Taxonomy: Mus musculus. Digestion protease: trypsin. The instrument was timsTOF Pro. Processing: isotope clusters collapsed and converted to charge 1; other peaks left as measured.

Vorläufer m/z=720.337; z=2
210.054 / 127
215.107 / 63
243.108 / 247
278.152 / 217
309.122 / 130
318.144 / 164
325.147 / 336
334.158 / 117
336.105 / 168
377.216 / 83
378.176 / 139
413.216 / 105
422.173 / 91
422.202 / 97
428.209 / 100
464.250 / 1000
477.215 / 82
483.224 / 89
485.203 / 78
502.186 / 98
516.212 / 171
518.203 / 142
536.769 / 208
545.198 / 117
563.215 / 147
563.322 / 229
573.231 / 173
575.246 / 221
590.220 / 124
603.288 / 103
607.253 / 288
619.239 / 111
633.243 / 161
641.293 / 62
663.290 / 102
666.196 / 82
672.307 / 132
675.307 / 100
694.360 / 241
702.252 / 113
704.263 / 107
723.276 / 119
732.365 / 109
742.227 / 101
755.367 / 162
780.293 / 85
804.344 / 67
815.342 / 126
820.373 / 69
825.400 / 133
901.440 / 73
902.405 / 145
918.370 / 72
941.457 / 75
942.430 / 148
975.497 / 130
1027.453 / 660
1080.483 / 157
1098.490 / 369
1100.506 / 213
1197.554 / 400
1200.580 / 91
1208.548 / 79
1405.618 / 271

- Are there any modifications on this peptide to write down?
  None to report.

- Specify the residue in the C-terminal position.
  Lysine, written K.

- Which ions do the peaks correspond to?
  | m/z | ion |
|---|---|
| 243.108 | b2 |
| 278.152 | y2 |
| 318.144 | MVS internal |
| 325.147 | b3-NH3 |
| 377.216 | y3 |
| 413.216 | b4 |
| 464.250 | y4 |
| 483.224 | b5-NH3 |
| 563.322 | y5 |
| 694.360 | y6 |
| 825.400 | y7 |
| 1027.453 | y9 |
| 1080.483 | y10-H2O |
| 1098.490 | y10 |
| 1197.554 | y11 |

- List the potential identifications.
  NQVASDMMVSVMK (secure)

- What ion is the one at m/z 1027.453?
  It is y9 at m/z 1027.453: the last 9 residues (SDMMVSVMK), charge 1+.